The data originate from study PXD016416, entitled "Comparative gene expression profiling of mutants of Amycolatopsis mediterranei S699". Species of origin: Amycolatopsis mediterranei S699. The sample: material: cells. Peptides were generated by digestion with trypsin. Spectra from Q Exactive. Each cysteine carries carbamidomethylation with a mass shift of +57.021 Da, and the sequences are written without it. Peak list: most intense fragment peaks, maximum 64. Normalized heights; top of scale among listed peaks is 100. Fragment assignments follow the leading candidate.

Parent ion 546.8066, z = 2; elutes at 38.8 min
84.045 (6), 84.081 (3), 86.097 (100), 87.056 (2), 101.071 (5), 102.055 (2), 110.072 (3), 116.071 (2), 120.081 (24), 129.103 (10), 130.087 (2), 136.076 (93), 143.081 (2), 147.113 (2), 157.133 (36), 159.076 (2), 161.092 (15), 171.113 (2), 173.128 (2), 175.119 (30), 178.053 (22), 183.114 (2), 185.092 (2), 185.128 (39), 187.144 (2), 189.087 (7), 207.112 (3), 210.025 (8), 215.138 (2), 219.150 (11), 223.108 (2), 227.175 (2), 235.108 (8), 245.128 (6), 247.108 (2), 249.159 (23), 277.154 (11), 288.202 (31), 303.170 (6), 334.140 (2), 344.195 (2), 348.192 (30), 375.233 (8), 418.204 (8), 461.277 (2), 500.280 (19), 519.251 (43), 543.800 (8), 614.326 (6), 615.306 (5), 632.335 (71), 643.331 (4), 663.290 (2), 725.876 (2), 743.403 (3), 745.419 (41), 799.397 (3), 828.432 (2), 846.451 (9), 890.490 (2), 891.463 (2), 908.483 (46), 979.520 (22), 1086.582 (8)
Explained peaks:
86.097: L/I immonium
136.076: Y immonium
632.335: y5
908.483: y7
519.251: y4
745.419: y6
185.128: b2
157.133: a2
348.192: b3
175.119: y1
249.159: int. YL-CO
979.520: y8
277.154: int. YL
235.108: int. AY
418.204: y3
84.045: Q-NH3 immonium
614.326: y5-H2O
101.071: Q immonium
615.306: y5-NH3
207.112: int. AY-CO
461.277: b4
227.175: int. LL
187.144: int. LT-CO
891.463: y7-NH3
215.138: int. LT
Likeliest peptide: IAYLLTQDR
Estimated probability: 0.99
Modifications: none; Monoisotopic mass: 1091.5975 Da; Error: +1.0 ppm; Intensity explained: 72%; Cleavages seen: 7 of 8; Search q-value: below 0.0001; Protein match: Glycosyl transferase (RAM_38040, A0A9R0P4J2); Position in protein: 4-12; Organism: Amycolatopsis mediterranei; Measured neutral mass: 1091.599 Da; Stretches of unproven order: Q7-D8